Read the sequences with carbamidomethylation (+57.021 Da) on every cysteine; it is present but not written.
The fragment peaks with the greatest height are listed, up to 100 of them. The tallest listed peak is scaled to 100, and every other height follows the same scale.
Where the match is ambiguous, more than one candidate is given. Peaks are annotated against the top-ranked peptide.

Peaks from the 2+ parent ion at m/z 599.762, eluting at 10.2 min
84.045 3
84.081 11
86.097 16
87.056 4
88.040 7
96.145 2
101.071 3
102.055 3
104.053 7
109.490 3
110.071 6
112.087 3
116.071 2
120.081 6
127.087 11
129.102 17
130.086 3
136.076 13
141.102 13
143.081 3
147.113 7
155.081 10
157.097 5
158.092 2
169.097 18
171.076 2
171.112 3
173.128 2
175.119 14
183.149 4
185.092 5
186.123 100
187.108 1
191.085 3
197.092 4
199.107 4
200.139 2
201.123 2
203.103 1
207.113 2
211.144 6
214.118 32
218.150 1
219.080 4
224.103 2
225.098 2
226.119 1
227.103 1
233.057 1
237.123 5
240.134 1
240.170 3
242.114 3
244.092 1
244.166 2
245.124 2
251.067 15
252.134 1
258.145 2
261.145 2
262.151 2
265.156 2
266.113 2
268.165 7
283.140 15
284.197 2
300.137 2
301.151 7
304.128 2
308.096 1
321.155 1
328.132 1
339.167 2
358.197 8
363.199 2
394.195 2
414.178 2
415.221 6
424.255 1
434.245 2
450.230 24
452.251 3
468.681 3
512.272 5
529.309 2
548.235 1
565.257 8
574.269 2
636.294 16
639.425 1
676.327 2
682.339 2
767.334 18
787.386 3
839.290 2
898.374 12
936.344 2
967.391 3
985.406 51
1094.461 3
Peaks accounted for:
175.119 → y(1) +R
262.151 → y(2) +S
363.199 → y(3) +T
450.230 → y(4) +S
565.257 → y(5) +D
636.294 → y(6) +A
767.334 → y(7) +M
898.374 → y(8) +M
985.406 → y(9) +S
214.118 → b(2) +NV
301.151 → b(3) +S
158.092 → y(1)-NH3
245.124 → y(2)-NH3
548.235 → y(5)-NH3
967.391 → y(9)-H2O
197.092 → b(2)-NH3
283.140 → b(3)-H2O
414.178 → b(4)-H2O
87.056 → a(1)
186.123 → a(2)
169.097 → int VS-H2O
187.108 → int VS
191.085 → int SM-CO
219.080 → int SM
88.040 → Imm-D
104.053 → Imm-M
112.087 → Imm-R-NH3
Matches:
- NVSMMADSTSR	99%
Theoretical neutral mass: 1197.5118 Da | Matched intensity: 56% | Bonds covered: 9 of 10 | Order not fixed by the main ion series: N1-V2

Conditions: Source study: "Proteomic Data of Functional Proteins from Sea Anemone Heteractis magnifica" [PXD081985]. The protease here was trypsin. Fragment spectra were generated by HCD and measured on Q Exactive.